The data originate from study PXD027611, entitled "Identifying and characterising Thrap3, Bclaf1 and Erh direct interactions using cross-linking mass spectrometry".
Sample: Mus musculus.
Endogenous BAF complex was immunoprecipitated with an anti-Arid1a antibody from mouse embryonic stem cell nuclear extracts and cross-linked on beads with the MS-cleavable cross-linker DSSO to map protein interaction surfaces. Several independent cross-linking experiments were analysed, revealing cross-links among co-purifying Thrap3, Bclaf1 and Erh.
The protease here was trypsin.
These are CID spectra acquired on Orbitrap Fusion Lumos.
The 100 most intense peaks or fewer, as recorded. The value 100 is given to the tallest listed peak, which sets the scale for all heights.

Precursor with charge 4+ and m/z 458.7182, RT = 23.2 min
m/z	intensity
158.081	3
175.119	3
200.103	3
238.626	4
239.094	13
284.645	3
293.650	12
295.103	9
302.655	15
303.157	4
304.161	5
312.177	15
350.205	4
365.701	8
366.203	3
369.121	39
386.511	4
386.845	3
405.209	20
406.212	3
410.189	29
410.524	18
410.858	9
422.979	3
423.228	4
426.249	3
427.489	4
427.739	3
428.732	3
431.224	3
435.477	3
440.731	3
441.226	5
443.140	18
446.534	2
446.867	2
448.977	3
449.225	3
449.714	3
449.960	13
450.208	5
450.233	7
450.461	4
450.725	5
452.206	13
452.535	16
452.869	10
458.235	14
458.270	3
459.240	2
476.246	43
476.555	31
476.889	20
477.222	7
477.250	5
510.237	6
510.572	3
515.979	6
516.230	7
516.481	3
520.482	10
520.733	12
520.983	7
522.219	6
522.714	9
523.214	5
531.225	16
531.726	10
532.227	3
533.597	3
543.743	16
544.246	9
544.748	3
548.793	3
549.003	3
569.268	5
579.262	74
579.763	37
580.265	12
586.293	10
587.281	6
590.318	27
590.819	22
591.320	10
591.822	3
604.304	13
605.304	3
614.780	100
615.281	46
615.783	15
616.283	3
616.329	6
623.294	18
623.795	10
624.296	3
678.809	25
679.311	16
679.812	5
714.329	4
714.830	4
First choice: DREAEREAEAAQATER (confidence 90%)
Modified residues: none
Molecular formula: C71H118N26O31
Precursor mass error: -1.1 ppm
Matched intensity: 60%
Cleavages seen: 7 of 15
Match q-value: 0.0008
Taxon: Mus musculus
Measured neutral mass: 1830.844 Da
Order not shown by the fragments: D1-E9
Peak labels:
614.780: b11++
579.262: b10++
615.281: b11++ isotope
476.246: y4
579.763: b10++ isotope
476.555: b13+++
410.189: b11+++
678.809: b12++
405.209: y3
476.889: b13+++ isotope
410.524: b11+++ isotope
543.743: b9++
679.311: b12++ isotope
302.655: y5++
615.783: b11++ 2nd isotope
458.235: y4-H2O
604.304: y5
293.650: y5-H2O++
580.265: b10++ 2nd isotope
586.293: y5-H2O
410.858: b11+++ 2nd isotope
544.246: b9++ isotope
477.222: b13+++ 2nd isotope
510.237: b14+++
587.281: y5-NH3
304.161: y2
679.812: b12++ 2nd isotope
238.626: y4++
386.511: b10+++
714.329: b13++
714.830: b13++ isotope
303.157: y5++ isotope
510.572: b14+++ isotope
605.304: y5 isotope
386.845: b10+++ isotope
406.212: y3 isotope
200.103: int AQ
175.119: y1
616.283: b11++ 3rd isotope
544.748: b9++ 2nd isotope
459.240: y4-H2O isotope